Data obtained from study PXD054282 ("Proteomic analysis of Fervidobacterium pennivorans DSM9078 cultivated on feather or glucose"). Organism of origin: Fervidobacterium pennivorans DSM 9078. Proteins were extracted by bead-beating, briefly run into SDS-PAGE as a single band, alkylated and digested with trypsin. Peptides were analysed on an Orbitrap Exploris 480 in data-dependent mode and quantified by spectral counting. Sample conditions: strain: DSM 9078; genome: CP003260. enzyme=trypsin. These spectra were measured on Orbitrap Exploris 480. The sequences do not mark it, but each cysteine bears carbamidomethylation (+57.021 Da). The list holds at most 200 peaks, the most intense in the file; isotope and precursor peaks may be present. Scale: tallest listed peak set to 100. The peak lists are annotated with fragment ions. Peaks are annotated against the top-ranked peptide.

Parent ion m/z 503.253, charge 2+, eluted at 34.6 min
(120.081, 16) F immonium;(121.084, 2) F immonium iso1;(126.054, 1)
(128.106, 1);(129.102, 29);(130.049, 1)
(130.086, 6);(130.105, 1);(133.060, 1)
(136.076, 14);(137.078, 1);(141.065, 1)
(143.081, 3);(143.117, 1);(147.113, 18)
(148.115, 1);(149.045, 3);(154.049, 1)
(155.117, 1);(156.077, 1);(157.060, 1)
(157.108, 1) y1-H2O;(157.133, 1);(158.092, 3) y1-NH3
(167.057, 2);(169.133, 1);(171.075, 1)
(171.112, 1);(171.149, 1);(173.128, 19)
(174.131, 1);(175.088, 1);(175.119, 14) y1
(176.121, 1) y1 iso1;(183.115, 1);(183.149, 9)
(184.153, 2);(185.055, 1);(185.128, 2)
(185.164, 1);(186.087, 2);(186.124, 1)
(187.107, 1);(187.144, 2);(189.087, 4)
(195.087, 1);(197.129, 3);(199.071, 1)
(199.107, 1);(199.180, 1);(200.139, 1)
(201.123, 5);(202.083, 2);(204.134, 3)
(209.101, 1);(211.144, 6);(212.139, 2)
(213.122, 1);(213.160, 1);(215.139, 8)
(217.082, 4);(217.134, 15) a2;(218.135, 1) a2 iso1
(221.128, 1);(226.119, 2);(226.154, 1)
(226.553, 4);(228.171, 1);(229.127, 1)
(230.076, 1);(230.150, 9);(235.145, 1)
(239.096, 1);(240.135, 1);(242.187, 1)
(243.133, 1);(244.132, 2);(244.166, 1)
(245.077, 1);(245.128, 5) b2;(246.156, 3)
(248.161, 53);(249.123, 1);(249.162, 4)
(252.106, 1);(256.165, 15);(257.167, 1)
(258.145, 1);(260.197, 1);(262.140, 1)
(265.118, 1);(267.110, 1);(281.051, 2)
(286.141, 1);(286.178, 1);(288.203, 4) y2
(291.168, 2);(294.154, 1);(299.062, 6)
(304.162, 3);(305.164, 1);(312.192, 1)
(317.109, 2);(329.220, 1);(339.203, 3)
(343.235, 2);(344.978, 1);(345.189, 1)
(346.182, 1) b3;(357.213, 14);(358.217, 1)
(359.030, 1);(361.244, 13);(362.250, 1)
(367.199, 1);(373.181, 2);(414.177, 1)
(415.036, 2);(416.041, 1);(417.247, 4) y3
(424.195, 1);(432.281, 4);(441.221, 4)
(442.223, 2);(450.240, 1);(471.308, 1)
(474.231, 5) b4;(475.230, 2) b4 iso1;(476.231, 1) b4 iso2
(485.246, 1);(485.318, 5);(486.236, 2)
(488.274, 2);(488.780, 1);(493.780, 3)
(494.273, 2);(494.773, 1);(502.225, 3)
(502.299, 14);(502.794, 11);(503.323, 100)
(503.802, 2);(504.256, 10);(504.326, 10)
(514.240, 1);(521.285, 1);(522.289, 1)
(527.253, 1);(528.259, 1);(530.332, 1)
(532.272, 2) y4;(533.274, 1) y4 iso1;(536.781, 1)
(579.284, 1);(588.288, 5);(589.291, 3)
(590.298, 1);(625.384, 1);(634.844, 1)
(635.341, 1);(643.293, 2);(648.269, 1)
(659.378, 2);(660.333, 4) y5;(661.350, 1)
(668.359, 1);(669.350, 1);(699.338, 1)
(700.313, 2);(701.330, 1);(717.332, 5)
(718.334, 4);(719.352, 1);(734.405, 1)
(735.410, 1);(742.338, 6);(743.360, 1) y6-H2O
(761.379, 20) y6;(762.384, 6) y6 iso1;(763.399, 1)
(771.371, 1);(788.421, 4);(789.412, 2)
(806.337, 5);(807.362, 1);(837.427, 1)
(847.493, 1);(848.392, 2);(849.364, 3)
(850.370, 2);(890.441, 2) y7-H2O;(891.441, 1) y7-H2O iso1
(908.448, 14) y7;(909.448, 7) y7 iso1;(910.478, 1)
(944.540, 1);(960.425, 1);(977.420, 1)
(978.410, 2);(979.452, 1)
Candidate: PFTQDELR
Confidence: 0.99
Lower-ranked matches: none close
Modified residues: none
Formula: C44H68N12O15
Share of listed intensity explained: 18%
Cleavages seen: 7 of 7
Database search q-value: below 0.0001
From protein: Response regulator with CheY-like receiver, AAA-type ATPase, and DNA-binding domains (Ferpe_1955, H9UER1)